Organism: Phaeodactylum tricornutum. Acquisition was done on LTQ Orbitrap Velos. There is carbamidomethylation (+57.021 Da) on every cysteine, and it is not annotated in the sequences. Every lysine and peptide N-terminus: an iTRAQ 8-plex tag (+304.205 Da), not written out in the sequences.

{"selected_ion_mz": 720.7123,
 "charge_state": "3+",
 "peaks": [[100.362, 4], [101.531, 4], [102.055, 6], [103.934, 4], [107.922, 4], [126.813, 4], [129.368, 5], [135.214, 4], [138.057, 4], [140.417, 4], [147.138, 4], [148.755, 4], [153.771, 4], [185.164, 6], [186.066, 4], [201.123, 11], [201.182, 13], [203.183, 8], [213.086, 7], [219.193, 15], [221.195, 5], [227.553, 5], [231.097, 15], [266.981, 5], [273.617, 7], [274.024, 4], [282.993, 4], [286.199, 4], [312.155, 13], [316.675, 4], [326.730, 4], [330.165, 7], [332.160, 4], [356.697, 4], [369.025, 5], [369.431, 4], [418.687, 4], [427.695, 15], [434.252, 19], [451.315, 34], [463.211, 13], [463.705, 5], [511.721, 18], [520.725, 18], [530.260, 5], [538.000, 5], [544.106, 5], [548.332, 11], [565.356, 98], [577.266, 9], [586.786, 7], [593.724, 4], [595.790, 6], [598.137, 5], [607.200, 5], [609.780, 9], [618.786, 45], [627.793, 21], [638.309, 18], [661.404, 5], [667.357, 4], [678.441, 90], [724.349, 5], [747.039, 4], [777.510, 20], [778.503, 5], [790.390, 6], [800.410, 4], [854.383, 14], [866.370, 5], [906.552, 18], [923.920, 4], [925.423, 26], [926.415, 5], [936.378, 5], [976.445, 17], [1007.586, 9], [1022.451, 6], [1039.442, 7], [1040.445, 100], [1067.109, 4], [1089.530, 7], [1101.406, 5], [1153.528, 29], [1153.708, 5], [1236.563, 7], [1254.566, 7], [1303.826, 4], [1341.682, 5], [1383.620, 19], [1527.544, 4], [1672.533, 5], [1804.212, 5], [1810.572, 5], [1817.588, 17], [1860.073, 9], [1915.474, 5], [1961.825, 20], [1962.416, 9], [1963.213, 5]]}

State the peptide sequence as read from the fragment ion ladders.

Neutral mass 2159.115 Da (precursor m/z 720.7123, 3+).

With water plus a proton (19.018) as the starting point, the y ladder from the C-terminus reads:
y1 451.315: +432.297 = K(+304.21)
y2 565.356: +114.041 = N
y3 678.441: +113.085 = L/I
y4 777.510: +99.069 = V
y5 906.552: +129.042 = E
From the final y ion to the full peptide (MH+): 1253.57 = a stretch of undetermined residues

b ladder (N-terminus first), start = proton (1.007):
b1 434.252: +433.245 = E with the terminal +304.21
b3 638.309: +204.057 = possibly G + M(+15.99)
b5 854.383: +216.074 = possibly D + T, or E + S
b6 925.423: +71.040 = A
b7 1040.445: +115.022 = D
b8 1153.528: +113.083 = L/I
b9 1254.566: +101.038 = T
b10 1383.620: +129.054 = E

Partial sequence: E{204.057}{216.074}ADLTEVLNK. L = Leu or Ile.

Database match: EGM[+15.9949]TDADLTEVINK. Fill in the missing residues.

The gap of 204.057 is GM[+15.9949], calculated 204.057.
The gap of 216.074 is TD, calculated 216.075.
Calculated mass 2159.124 Da; observed 2159.115 Da.

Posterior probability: 99%
Labelled peaks: 102.055 immonium E, 213.086 int(TE-H2O), 231.097 int(TE), 312.155 int(DLT-H2O), 330.165 int(DLT), 434.252 b1, 451.315 y1, 548.332 y2-NH3, 565.356 y2, 638.309 b3, 678.441 y3, 777.510 y4, 778.503 y4 isotope, 790.390 b5-CH4SO, 854.383 b5, 906.552 y5, 925.423 b6, 926.415 b6 isotope, 976.445 b7-CH4SO, 1040.445 b7, 1089.530 b8-CH4SO, 1153.528 b8, 1236.563 b9-H2O, 1254.566 b9, 1383.620 b10